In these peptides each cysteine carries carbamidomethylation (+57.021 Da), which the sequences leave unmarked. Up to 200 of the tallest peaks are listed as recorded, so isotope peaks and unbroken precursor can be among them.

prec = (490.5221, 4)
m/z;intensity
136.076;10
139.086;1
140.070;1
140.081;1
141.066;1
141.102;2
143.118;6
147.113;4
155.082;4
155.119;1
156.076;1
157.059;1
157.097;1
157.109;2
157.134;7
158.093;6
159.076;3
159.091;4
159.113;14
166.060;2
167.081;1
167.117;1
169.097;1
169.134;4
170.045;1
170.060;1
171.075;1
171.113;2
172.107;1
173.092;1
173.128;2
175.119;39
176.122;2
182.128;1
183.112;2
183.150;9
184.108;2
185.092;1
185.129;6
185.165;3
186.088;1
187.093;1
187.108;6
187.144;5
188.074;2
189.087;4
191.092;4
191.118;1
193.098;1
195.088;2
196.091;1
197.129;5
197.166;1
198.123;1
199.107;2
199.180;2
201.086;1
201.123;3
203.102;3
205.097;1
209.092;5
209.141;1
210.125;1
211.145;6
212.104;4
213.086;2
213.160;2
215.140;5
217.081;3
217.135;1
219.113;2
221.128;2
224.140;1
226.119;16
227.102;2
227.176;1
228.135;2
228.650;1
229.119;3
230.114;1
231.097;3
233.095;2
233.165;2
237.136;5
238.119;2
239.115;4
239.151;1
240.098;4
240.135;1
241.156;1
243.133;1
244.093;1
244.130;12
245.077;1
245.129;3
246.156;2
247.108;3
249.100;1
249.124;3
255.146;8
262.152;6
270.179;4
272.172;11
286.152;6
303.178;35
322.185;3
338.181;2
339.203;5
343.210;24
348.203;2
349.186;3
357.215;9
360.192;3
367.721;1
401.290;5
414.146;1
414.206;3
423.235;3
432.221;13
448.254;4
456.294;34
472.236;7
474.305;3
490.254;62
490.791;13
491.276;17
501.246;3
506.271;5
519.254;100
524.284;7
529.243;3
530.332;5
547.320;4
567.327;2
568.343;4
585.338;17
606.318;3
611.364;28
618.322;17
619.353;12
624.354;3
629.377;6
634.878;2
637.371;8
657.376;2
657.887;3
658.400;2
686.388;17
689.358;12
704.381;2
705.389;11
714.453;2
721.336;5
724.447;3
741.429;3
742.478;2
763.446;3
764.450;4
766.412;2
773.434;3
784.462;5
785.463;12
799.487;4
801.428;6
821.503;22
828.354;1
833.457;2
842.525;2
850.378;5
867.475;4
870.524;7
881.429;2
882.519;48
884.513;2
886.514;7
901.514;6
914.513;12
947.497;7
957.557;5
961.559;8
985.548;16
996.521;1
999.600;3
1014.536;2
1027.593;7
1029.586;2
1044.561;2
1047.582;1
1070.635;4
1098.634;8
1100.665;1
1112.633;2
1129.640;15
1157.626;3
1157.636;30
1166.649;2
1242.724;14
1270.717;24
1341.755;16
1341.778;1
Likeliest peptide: DKLDGYVRPLLAVSEQR, 99%
Modified residues: none; Formula: C86H143N25O27; Error: +0.4 ppm; Explained intensity: 33%; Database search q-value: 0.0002; Source protein: Fructose-bisphosphate aldolase (fba2, A0ABY3Z4Z8); Taxon: Streptomyces rimosus; Neutral mass: 1958.059 Da; Stretches of unproven order: D1-K2, D4-R8, P9-L10
What each peak is: 136.076 [immonium Y] | 157.109 [y(1)-H2O] | 158.093 [y(1)-NH3] | 175.119 [y(1)] | 176.122 [y(1) isotope] | 226.119 [b(2)-H2O] | 227.102 [b(2)-NH3] | 244.130 [b(2)] | 286.152 [y(2)-NH3] | 303.178 [y(2)] | 339.203 [b(3)-H2O] | 357.215 [b(3)] | 414.206 [y(3)-H2O] | 432.221 [y(3)] | 501.246 [y(4)-H2O] | 519.254 [y(4)] | 618.322 [y(5)] | 689.358 [y(6)] | 947.497 [b(8)] | 1129.640 [a(10)] | 1157.636 [b(10)] | 1242.724 [a(11)] | 1270.717 [b(11)] | 1341.755 [b(12)]

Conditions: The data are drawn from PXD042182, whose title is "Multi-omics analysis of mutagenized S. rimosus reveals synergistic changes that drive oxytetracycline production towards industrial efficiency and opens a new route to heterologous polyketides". This sample is of Streptomyces rimosus subsp. rimosus origin. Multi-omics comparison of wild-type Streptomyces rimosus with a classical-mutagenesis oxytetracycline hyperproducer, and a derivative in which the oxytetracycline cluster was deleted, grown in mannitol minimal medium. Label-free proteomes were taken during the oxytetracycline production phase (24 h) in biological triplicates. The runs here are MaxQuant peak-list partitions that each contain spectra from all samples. Experimental condition: material: cells. Proteins were cut into peptides with trypsin. The peptides were measured on Q Exactive HF. Fragments with a clear isotope pattern were recalculated as singly charged ions.